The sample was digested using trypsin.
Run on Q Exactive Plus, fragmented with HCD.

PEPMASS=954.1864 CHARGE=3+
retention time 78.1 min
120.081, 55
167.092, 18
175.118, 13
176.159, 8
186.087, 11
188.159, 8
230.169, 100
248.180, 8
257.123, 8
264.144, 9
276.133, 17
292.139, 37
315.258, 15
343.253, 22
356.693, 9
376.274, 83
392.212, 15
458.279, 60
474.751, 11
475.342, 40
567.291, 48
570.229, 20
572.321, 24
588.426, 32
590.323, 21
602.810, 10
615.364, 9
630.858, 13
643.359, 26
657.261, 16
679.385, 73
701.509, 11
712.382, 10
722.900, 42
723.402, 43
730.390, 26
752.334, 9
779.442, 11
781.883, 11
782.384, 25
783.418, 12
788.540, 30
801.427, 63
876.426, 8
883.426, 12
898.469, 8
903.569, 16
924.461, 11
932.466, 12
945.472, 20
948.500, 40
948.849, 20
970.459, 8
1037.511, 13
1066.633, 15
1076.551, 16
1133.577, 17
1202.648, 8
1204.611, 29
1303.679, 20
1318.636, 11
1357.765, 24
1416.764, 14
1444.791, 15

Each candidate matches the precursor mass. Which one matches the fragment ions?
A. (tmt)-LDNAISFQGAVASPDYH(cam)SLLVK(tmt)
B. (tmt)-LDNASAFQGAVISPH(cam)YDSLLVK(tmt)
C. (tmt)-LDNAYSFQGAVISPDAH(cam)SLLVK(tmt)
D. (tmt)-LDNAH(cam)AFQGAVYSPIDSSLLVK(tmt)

B
Per candidate, the matched b and y ions number 15 for A, 25 for B, 9 for C and 9 for D.

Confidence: probable, 90%
Annotated peaks:
cleaved tag: 230.169
y1: 376.274
y9 2+: 679.385
b6: 801.427
b2: 458.279
immonium F: 120.081
y10 2+ 13C: 723.402
y10 2+: 722.900
y2: 475.342
b7: 948.500
internal PH(cam): 292.139
y3: 588.426
y5: 788.540
b10: 1204.611
b5: 730.390
b4: 643.359
y9: 1357.765
b3: 572.321
b1: 343.253
b11: 1303.679
internal PH(cam)YD: 570.229
internal FQ: 276.133
b9: 1133.577
y6: 903.569
internal PH(cam)YDS: 657.261
b8: 1076.551
a1: 315.258
y10: 1444.791
y7: 1066.633
b12: 1416.764
y8 2+: 630.858
b6-H2O: 783.418
internal NA: 186.087
y11 2+: 779.442
y4: 701.509
b5-H2O: 712.382
internal PH(cam)-CO: 264.144
a4: 615.364
internal QGA: 257.123